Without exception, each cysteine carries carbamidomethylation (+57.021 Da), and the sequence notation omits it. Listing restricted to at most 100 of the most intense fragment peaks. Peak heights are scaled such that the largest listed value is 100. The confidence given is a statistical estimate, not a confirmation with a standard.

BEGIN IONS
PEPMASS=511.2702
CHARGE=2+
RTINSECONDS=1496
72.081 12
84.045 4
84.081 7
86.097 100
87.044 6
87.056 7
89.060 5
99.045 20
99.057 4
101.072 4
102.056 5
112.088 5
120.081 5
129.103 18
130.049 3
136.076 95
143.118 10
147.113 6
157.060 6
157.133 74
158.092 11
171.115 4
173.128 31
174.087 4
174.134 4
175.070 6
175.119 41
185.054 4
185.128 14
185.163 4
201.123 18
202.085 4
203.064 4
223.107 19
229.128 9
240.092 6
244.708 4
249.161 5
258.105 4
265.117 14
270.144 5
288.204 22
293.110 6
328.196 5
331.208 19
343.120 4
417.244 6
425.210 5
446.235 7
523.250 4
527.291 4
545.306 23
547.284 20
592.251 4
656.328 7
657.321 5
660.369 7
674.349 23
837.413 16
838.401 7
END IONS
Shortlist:
1. ALYEQEIR (99%)
Modified residues: none | Chemical formula: C45H72N12O15 | Matched intensity: 56% | Bond coverage: 6 of 7 | Protein: Neurofilament light polypeptide (Nefl, P08551) | Location: 137-144 | Organism: Mus musculus | Stretches of unproven order: A1-L2
What each peak is:
86.097,L/I immonium
136.076,Y immonium
157.133,a2
175.119,y1
545.306,y4
674.349,y5
288.204,y2
837.413,y6
185.128,b2
158.092,y1-NH3
417.244,y3
112.088,R-NH3 immonium
102.056,E immonium
657.321,y5-NH3
84.045,E-H2O immonium
101.072,Q immonium
527.291,y4-H2O

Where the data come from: Organism(s): Mus musculus. The sample: material: cerebral cortex; genotype: 14-3-3θ S232A knock-in; sex: female; time: 3 months of age; extract: anti-14-3-3θ immunoprecipitation. Proteolysis was carried out with trypsin. Mass spectrometer LTQ Orbitrap Velos, fragmentation HCD.